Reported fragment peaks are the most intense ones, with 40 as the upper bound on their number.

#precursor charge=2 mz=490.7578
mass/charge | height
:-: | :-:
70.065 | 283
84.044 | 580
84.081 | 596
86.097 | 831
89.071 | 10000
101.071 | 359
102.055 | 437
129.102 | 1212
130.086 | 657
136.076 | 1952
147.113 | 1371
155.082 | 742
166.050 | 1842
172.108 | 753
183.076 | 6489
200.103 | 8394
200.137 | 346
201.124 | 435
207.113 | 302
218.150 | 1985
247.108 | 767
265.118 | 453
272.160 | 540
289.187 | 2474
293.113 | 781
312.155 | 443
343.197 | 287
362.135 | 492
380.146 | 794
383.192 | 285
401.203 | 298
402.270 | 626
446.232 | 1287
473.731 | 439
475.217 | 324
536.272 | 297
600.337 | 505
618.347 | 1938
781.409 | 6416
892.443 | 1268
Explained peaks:
147.113: y1 +K
218.150: y2 +A
289.187: y3 +A
402.270: y4 +L
618.347: y6 +ES
781.409: y7 +Y
200.103: b2 +AQ
129.102: y1-H2O
130.086: y1-NH3
200.137: y2-H2O
201.124: y2-NH3
272.160: y3-NH3
600.337: y6-H2O
892.443: y8-NH3
446.232: y8-H2O^2
183.076: b2-NH3
172.108: a2
265.118: int. YE-CO
293.113: int. YE
343.197: int. SLAA
362.135: int. YES-H2O
380.146: int. YES
401.203: int. ESLA
84.044: immonium E-H2O
84.081: immonium K-NH3
86.097: immonium L/I
101.071: immonium Q
102.055: immonium E
136.076: immonium Y
Match: AQYESLAAK
Certainty: high, 99%
Other possibilities: none
Formula: C43H69N11O15 | Theoretical neutral mass: 979.4975 Da | Precursor error: +3.7 ppm | Protein match: Alpha-internexin (Ina, P46660) | Precursor neutral mass: 979.501 Da | Order not fixed by the main ion series: A1-Q2, E4-S5

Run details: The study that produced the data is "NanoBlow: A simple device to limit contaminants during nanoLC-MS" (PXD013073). This one is from Mus musculus. Conditions of this sample: material: brain tryptic digest; dose: 500 ng peptide injected. The digesting enzyme was trypsin. Setup: Q Exactive, HCD.